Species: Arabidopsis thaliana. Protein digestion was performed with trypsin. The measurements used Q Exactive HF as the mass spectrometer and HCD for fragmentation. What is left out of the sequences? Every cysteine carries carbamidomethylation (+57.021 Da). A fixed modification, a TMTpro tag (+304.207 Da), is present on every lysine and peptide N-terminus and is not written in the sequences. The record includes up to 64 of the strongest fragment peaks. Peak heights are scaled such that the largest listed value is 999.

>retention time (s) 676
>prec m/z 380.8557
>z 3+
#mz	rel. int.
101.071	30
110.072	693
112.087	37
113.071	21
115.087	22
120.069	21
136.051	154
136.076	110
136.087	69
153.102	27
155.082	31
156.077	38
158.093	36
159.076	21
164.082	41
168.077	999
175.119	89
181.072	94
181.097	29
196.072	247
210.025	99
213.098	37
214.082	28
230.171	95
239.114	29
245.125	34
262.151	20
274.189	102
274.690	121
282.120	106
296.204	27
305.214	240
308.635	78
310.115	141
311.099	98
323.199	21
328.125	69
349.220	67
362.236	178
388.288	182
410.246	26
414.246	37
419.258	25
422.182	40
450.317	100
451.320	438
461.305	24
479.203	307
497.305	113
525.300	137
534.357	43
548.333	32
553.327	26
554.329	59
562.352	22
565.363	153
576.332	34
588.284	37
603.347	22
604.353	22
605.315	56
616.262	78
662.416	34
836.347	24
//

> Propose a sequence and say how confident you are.
GYHGCSR (99%)

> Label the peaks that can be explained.
110.072: Imm-H, 112.087: Imm-R-NH3, 136.076: Imm-Y, 158.093: y(1)-NH3, 175.119: y(1), 245.125: y(2)-NH3, 262.151: y(2), 305.214: cleaved tag, 308.635: y(5)++, 362.236: b(1), 422.182: y(3), 479.203: y(4), 497.305: a(2), 525.300: b(2), 616.262: y(5)